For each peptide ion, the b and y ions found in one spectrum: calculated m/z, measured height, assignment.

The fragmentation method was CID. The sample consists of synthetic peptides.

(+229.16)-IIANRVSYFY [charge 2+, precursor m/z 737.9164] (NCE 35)
<peaks>
329.150 / 0.10 = y2
343.254 / 0.32 = b1
399.263 / 0.19 = b5(2+)
417.711 / 0.01 = y6(2+)
448.798 / 0.05 = b6(2+)
456.338 / 0.20 = b2
474.732 / 0.04 = y7(2+)
492.213 / 0.15 = y3
527.375 / 0.13 = b3
566.793 / 0.02 = y9(2+)
573.845 / 0.28 = b8(2+)
641.418 / 0.09 = b4
647.379 / 1.00 = b9(2+)
678.313 / 0.01 = y5
797.519 / 0.05 = b5
834.414 / 0.04 = y6
896.588 / 0.04 = b6
948.457 / 0.23 = y7
983.620 / 0.05 = b7
1019.495 / 0.28 = y8
1132.579 / 0.58 = y9
1146.683 / 0.11 = b8
1293.752 / 0.02 = b9
</peaks>

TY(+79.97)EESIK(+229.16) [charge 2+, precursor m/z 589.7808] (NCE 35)
<peaks>
345.085 / 0.24 = b2
376.276 / 1.00 = y1
474.127 / 0.20 = b3
489.360 / 0.25 = y2
539.257 / 0.01 = y6(2+)
576.392 / 0.33 = y3
603.170 / 0.16 = b4
690.202 / 0.10 = b5
705.434 / 0.16 = y4
803.286 / 0.20 = b6
834.477 / 0.30 = y5
</peaks>

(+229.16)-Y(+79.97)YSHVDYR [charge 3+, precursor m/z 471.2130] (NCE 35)
<peaks>
175.119 / 0.05 = y1
227.108 / 0.01 = y3(2+)
338.182 / 1.00 = y2
345.172 / 0.08 = y5(2+)
430.681 / 0.30 = b4(2+)
453.209 / 0.19 = y3
473.200 / 0.03 = b1
480.215 / 0.12 = b5(2+)
537.728 / 0.56 = b6(2+)
552.278 / 0.24 = y4
619.260 / 0.16 = b7(2+)
636.263 / 0.11 = b2
689.337 / 0.02 = y5
723.295 / 0.07 = b3
860.354 / 0.02 = b4
</peaks>

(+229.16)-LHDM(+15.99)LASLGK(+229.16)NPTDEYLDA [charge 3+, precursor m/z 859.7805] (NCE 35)
<peaks>
298.174 / 0.03 = b3(2+)
318.166 / 0.01 = y3
343.254 / 0.03 = b1
371.691 / 0.14 = b4(2+)
428.233 / 0.17 = b5(2+)
463.752 / 0.25 = b6(2+)
480.313 / 0.03 = b2
481.229 / 0.04 = y4
507.268 / 0.12 = b7(2+)
563.810 / 0.03 = b8(2+)
592.321 / 0.04 = b9(2+)
595.340 / 0.10 = b3
610.272 / 0.03 = y5
725.299 / 0.03 = y6
726.364 / 0.04 = y11(2+)
742.376 / 0.07 = b4
770.950 / 1.00 = b10(2+)
782.906 / 0.09 = y12(2+)
826.346 / 0.09 = y7
827.971 / 0.87 = b11(2+)
876.498 / 0.03 = b12(2+)
918.483 / 0.06 = y15(2+)
923.399 / 0.22 = y8
926.497 / 0.25 = b6
984.535 / 0.29 = b14(2+)
992.001 / 0.01 = y16(2+)
1013.529 / 0.07 = b7
1037.442 / 0.10 = y9
1049.056 / 0.52 = b15(2+)
1118.044 / 0.03 = y18(2+)
1126.613 / 0.06 = b8
1130.588 / 0.39 = b16(2+)
1183.634 / 0.01 = b9
1187.130 / 0.09 = b17(2+)
1394.700 / 0.01 = y10
1451.722 / 0.07 = y11
1564.806 / 0.03 = y12
1651.838 / 0.03 = y13
</peaks>

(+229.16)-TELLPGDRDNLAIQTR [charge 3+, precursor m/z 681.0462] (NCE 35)
<peaks>
259.158 / 0.03 = y4(2+)
276.167 / 0.02 = y2
331.218 / 0.05 = b1
404.225 / 0.05 = y3
460.260 / 0.26 = b2
517.309 / 0.09 = y4
543.804 / 1.00 = y9(2+)
556.319 / 0.14 = b8(2+)
573.345 / 0.42 = b3
588.346 / 0.17 = y5
601.318 / 0.03 = y10(2+)
613.833 / 0.20 = b9(2+)
629.829 / 0.02 = y11(2+)
670.854 / 0.15 = b10(2+)
686.429 / 0.32 = b4
701.430 / 0.08 = y6
727.396 / 0.14 = b11(2+)
734.897 / 0.06 = y13(2+)
762.915 / 0.21 = b12(2+)
783.481 / 0.03 = b5
791.439 / 0.19 = y14(2+)
815.473 / 0.28 = y7
819.457 / 0.34 = b13(2+)
840.503 / 0.03 = b6
855.960 / 0.20 = y15(2+)
883.486 / 0.31 = b14(2+)
930.500 / 0.14 = y8
934.010 / 0.16 = b15(2+)
955.530 / 0.30 = b7
1086.601 / 0.02 = y9
</peaks>

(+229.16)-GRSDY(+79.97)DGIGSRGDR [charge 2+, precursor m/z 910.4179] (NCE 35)
<peaks>
347.167 / 0.02 = y3
443.293 / 0.08 = b2
530.325 / 0.03 = b3
645.352 / 0.58 = b4
647.322 / 0.02 = y6
689.275 / 0.01 = y12(2+)
760.406 / 0.01 = y7
765.849 / 0.12 = b12(2+)
767.326 / 0.01 = y13(2+)
817.427 / 0.60 = y8
823.362 / 0.36 = b13(2+)
888.381 / 0.13 = b5
1003.408 / 1.00 = b6
1060.430 / 0.05 = b7
1173.514 / 0.02 = b8
1175.484 / 0.32 = y10
1230.535 / 0.01 = b9
1290.511 / 0.02 = y11
1377.543 / 0.03 = y12
1473.668 / 0.02 = b11
1530.690 / 0.05 = b12
1645.717 / 0.57 = b13
</peaks>

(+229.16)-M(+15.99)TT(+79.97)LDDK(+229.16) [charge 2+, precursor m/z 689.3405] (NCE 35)
<peaks>
376.276 / 1.00 = y1
377.206 / 0.09 = b1
450.717 / 0.03 = y5(2+)
478.253 / 0.03 = b2
491.303 / 0.66 = y2
501.241 / 0.17 = y6(2+)
606.330 / 0.23 = y3
659.267 / 0.20 = b3
719.414 / 0.92 = y4
772.351 / 0.02 = b4
887.378 / 0.46 = b5
900.428 / 0.04 = y5
1001.475 / 0.08 = y6
1002.405 / 0.47 = b6
</peaks>